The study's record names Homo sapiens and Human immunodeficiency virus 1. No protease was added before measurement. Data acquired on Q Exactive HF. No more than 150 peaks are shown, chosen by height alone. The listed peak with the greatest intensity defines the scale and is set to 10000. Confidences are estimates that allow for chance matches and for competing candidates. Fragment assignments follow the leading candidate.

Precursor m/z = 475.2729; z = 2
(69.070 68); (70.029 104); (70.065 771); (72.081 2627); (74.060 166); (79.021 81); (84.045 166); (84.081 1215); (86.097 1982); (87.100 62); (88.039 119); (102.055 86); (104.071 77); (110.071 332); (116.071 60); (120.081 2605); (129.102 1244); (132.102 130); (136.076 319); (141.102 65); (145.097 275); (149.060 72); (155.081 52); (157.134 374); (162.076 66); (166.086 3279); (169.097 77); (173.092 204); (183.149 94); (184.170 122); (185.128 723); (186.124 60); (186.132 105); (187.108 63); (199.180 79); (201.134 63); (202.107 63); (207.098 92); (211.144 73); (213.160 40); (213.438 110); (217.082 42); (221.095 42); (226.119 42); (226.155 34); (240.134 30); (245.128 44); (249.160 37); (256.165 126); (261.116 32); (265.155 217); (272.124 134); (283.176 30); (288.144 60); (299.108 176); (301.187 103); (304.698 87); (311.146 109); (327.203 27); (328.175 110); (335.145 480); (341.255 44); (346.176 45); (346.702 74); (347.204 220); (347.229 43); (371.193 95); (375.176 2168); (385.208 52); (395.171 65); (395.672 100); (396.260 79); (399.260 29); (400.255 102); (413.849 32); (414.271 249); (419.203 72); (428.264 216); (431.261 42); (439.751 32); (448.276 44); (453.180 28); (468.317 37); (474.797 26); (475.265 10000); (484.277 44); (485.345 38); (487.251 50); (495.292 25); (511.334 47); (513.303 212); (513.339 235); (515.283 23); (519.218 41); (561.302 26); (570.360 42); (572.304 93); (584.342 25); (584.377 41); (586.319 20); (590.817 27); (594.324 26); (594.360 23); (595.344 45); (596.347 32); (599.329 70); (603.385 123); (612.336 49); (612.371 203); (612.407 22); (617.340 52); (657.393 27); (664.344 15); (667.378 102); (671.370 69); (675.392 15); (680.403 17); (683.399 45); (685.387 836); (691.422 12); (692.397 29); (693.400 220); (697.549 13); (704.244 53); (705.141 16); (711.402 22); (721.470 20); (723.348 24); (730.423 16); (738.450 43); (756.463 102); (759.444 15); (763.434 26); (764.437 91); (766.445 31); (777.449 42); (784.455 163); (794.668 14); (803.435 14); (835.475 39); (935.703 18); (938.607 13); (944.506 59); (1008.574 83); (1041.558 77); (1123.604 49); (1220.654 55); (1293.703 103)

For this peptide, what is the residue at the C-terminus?
That is phenylalanine (F).

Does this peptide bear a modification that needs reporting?
Modifications to report: none.

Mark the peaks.
y_1 +F: 166.09
y_2 +V: 265.16
y_7: 777.45
b_2 +TA: 173.09
b_3 +K: 301.19
b_4 +I: 414.27
b_5 +V: 513.34
b_6 +G: 570.36
b_7 +D: 685.39
b_8 +V: 784.46
y_7-H2O: 759.44
b_2-H2O: 155.08
b_3-H2O: 283.18
b_4-H2O: 396.26
b_7-H2O: 667.38
b_8-H2O: 766.45
a_1: 74.06
a_2: 145.10
a_5: 485.35
a_7: 657.39
a_8: 756.46
IV internal: 213.16
VGD internal: 272.12
KIV internal: 341.26
VGDV internal: 371.19
IVGD internal: 385.21
imm. V: 72.08
imm. K-NH3: 84.08
imm. L/I: 86.10
imm. D: 88.04
imm. F: 120.08
imm. L/I isotope: 87.10

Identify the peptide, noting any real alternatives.
TAKIVGDVF
How sure: 0.99
Another precursor seems to contribute: IAAPFTSKL, 2+, precursor 474.28. Ions: y_1 132.10, b_2 185.13, b_3 256.17, y_3 347.23, y_4 448.28, y_5 595.34, y_6 692.40, y_7 763.43